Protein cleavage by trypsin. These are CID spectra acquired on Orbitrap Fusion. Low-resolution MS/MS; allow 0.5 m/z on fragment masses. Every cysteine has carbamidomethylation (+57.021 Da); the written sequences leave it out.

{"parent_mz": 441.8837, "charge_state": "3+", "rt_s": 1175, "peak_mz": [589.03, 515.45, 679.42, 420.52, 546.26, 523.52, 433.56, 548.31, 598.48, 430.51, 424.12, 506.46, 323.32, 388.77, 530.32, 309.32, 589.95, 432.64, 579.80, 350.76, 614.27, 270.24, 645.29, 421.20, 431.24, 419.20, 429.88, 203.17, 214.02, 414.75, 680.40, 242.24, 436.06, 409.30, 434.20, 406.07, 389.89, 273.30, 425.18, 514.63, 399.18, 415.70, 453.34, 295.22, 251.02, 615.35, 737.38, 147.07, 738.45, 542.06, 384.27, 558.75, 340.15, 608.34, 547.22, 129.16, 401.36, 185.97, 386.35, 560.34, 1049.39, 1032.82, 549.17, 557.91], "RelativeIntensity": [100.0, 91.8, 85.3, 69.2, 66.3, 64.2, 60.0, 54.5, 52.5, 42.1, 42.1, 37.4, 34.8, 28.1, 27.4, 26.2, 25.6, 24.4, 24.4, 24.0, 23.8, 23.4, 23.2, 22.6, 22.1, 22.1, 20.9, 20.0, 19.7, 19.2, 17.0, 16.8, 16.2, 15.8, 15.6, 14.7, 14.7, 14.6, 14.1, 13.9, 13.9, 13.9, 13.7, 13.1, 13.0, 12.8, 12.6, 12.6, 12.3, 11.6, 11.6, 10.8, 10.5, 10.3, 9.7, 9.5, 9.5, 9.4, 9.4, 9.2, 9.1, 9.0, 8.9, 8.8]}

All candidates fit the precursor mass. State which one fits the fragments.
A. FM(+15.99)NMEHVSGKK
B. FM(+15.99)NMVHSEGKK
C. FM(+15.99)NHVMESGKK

FM(+15.99)NHVMESGKK, candidate C.

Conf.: 99%
Marked peaks:
y10(2+)	589.03
y9(2+)	515.45
y6	679.42
b4	546.26
y5	548.31
b5(2+)	323.32
b6(2+)	388.77
b5	645.29
y4	419.20
y6 M+1	680.40
precursor-H2O(3+)	436.06
b3	409.30
b7(2+)	453.34
b2	295.22
y1	147.07
y6(2+)	340.15
b4 M+1	547.22
y1-H2O	129.16
y4-H2O	401.36
b9	1049.39
y5 M+1	549.17